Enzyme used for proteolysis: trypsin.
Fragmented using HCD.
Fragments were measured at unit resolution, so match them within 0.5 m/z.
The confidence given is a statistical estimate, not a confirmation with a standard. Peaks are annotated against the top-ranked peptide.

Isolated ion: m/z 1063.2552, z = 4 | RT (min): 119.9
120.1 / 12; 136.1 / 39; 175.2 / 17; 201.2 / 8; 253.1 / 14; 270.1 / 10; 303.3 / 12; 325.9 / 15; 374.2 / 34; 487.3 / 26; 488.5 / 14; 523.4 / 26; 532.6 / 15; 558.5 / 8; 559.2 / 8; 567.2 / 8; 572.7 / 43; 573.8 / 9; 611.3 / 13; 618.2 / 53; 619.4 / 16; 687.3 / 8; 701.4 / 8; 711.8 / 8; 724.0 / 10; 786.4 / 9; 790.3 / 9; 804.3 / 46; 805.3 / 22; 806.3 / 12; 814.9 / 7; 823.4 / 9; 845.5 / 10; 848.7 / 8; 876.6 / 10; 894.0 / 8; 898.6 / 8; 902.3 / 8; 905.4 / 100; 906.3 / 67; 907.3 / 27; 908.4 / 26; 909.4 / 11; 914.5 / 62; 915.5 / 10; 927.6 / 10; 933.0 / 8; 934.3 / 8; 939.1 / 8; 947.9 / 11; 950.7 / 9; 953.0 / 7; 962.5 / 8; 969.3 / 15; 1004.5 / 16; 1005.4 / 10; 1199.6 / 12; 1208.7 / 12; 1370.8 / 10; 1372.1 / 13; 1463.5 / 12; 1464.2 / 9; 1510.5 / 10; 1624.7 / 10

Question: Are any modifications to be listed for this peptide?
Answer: No, none to report.

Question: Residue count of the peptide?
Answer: The peptide has 35 residues.

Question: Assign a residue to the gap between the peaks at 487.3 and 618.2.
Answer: The distance between the peaks is 130.9, which fits the residue mass of methionine (M), 131.0.

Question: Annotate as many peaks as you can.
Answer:
120.1,immonium F
136.1,immonium Y
175.2,y1
253.1,b2-17
270.1,b2
303.3,y2
374.2,y3
487.3,y4
567.2,y9^2
572.7,b10-18^2
611.3,b5
618.2,y5
619.4,y5 M+1
711.8,b12^2
786.4,y6-18
804.3,y6
805.3,y6 M+1
823.4,y20^3
845.5,b7
905.4,y7
906.3,y7 M+1
914.5,b23^3
1004.5,y8
1005.4,y8 M+1
1370.8,b23^2
1463.5,y24^2

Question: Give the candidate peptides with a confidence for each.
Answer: LRPEDSFMSVYPMQTEHHQTPLDYNTQVTWMLAQR, 99%

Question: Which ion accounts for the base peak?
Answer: At m/z 905.4 the ion is y7, which denotes the last 7 residues (TWMLAQR), charge 1+.

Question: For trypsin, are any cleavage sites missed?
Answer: Zero.

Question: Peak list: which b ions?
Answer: b2, b5, b7, b12 and b23.